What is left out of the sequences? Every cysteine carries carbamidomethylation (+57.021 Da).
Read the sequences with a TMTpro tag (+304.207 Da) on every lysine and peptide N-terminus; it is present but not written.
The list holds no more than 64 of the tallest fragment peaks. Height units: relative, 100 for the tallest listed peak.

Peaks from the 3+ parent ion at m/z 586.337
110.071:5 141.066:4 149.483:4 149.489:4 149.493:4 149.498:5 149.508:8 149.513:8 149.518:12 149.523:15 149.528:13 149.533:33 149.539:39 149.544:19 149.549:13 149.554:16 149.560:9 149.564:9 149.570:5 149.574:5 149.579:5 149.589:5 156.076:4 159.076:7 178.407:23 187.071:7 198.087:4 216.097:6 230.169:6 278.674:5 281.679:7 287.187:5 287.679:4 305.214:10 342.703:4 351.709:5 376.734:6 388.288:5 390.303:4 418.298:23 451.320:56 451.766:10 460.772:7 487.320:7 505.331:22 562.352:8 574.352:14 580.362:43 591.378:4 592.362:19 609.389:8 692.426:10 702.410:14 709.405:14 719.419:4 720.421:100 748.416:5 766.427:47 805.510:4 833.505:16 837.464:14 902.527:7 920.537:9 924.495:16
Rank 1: LSSQISAGEEK
Posterior probability: 0.99
Elemental formula: C63[13C]14H131N15[15N]4O26; Theoretical neutral mass: 1755.9864 Da; Bonds covered: 10 of 10; Protein: Protein LYRIC (MTDH, Q86UE4); Protein positions: 293-303; Protein's organism: Homo sapiens; Neutral mass: 1755.989 Da
What each peak is: internal-SA-H2O at 141.066, internal-SA at 159.076, internal-GE at 187.071, internal-SQ-H2O at 198.087, internal-SQ at 216.097, y2-H2O++ at 281.679, cleaved tag at 305.214, a1 at 390.303, b1 at 418.298, y1 at 451.320, b2-H2O at 487.320, b2 at 505.331, y2-H2O at 562.352, b3-H2O at 574.352, y2 at 580.362, b3 at 592.362, a4 at 692.426, b4-H2O at 702.410, y3 at 709.405, b4 at 720.421, y4-H2O at 748.416, y4 at 766.427, a5 at 805.510, b5 at 833.505, y5 at 837.464, b6-H2O at 902.527, b6 at 920.537, y6 at 924.495

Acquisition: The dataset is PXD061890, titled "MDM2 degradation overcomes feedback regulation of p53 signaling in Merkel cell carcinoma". Sample organism: Homo sapiens. Peptides were produced with trypsin as the protease. Acquisition: HCD on Orbitrap Fusion Lumos.